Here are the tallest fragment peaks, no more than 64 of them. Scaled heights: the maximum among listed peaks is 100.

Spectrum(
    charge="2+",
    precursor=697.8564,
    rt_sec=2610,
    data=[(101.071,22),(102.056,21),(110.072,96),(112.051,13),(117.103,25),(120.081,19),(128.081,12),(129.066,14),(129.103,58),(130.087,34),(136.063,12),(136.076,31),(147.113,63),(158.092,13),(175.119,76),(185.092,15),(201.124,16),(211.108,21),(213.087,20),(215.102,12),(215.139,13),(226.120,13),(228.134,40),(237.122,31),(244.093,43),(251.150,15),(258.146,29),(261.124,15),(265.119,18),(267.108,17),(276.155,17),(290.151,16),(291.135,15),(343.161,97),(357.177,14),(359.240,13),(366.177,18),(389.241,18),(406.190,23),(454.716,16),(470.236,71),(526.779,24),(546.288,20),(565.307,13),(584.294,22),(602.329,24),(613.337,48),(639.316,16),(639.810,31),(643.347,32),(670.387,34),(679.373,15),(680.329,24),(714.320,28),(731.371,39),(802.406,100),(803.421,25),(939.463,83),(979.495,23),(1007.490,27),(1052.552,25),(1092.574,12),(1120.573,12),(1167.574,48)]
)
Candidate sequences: {"VQDLHAENEALR": "99%"}
Mass error: +2.3 ppm
Bonds covered: 8 of 11
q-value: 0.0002
From protein: Golgin subfamily A conserved domain-containing protein (golg-2, Q19989)
Location: 634-645
Residues the ladder does not order: V1-Q2, N8-E9, A10-L11
Fragment matches: [(802.406, "y7"), (343.161, "b3"), (110.072, "Imm-H"), (939.463, "y8"), (175.119, "y1"), (470.236, "y8 2+"), (1167.574, "y10"), (244.093, "int QD"), (228.134, "b2"), (731.371, "y6"), (639.810, "y11-NH3 2+"), (1052.552, "y9"), (526.779, "y9 2+"), (602.329, "y5"), (101.071, "Imm-Q"), (584.294, "y10 2+"), (102.056, "Imm-E"), (211.108, "b2-NH3"), (366.177, "int DLH"), (639.316, "y11-H2O 2+"), (251.150, "int LH"), (357.177, "y6-H2O 2+"), (359.240, "y3"), (158.092, "y1-NH3")]

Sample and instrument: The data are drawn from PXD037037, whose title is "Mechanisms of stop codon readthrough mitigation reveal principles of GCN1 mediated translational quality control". Species listed for the study: Caenorhabditis elegans and Homo sapiens. Protein cleavage by trypsin. Tandem mass spectra were obtained on Q Exactive HF by means of HCD fragmentation.